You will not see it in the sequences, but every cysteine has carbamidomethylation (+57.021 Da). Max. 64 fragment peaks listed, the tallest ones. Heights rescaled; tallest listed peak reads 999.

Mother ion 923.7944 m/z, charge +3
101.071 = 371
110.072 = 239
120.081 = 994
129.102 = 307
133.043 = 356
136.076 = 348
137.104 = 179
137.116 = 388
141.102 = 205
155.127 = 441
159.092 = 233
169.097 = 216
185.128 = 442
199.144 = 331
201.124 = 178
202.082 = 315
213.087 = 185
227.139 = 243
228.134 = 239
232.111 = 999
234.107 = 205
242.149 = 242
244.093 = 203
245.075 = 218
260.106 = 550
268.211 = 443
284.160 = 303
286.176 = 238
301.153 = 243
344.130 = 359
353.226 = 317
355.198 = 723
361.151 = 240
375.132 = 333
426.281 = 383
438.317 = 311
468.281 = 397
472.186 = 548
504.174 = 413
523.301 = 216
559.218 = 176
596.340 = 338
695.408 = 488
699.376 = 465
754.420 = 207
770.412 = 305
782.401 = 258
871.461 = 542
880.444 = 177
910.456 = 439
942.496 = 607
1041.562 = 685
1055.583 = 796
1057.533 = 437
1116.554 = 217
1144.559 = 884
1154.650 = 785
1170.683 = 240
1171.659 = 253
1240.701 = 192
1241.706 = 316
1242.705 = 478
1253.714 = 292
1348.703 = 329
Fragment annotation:
y1: 155.127
y2: 268.211
y4: 426.281
y7: 699.376
y8: 770.412
y9: 871.461
y10: 942.496
y11: 1055.583
y12: 1154.650
b4: 523.301
b6: 782.401
b7: 910.456
b8: 1057.533
b9: 1144.559
y1-H2O: 137.116
int. ADG: 244.093
int. LAT: 286.176
int. PMD: 344.130
int. MDQ: 375.132
int. PMDQ: 472.186
immonium Q: 101.071
immonium F: 120.081
immonium C(cam): 133.043
immonium W: 159.092
Top hit: R[Label:13C(6)15N(4)]GLWCVQFSPMDQVLATASADGTIK[Label:13C(6)15N(2)] (0.99)
Elemental formula: C108[13C]12H191N27[15N]6O37S2
Monoisotopic mass: 2768.3745 Da
Precursor error: -4.7 ppm
Intensity explained: 46%
Bond coverage: 14 of 24
Protein: Transducin beta-like protein 3 (TBL3, Q12788)
Species: Homo sapiens
Measured neutral mass: 2768.361 Da

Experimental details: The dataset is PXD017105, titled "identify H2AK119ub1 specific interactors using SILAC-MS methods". Taxon: Homo sapiens. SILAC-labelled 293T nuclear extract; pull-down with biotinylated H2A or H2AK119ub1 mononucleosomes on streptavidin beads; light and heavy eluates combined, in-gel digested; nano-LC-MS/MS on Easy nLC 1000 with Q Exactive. Sample conditions: strain: HEK293T; material: nuclear extract pull-down; extract: mononucleosome pull-down, in-gel digest; bait: H2AK119ub1 mononucleosome and unmodified H2A mononucleosome mixed. Proteolysis: trypsin. Instrument: Q Exactive; fragmentation: HCD.